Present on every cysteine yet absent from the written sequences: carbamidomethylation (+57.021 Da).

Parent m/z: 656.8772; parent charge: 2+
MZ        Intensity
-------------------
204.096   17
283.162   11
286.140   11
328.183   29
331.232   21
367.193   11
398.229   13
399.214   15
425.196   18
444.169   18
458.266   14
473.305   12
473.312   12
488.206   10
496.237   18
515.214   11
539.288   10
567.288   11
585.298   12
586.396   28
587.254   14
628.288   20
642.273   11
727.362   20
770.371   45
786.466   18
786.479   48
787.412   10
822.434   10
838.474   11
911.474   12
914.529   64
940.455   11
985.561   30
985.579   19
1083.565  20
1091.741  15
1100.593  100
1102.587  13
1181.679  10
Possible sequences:
1. LVDAQEAIAAALK (99%)
PTMs: none; Formula: C58H101N15O19; Calculated mass: 1311.7398 Da; Matched intensity: 51%; Bond coverage: 8 of 12; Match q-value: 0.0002; Species: Candidatus Lokiarchaeum; Neutral mass: 1311.740 Da
Interpreted peaks: VDA internal at 286.140, b3 at 328.183, y3 at 331.232, b4 at 399.214, DAQE internal at 444.169, y5 at 473.305, y6 at 586.396, b7 at 727.362, y8 at 786.466, b8-H2O at 822.434, b9 at 911.474, y9 at 914.529, y10 at 985.561, y11-NH3 at 1083.565, y11 at 1100.593

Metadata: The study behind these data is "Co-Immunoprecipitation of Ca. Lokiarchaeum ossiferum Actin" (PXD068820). The biological source of the sample is Candidatus Lokiarchaeum ossiferum. Sample conditions: material: formaldehyde-crosslinked cell lysate; treatment: IgG beads (control); extract: immunoprecipitation, on-bead digest. Peptides were generated by digestion with trypsin. The measurements were made on timsTOF HT.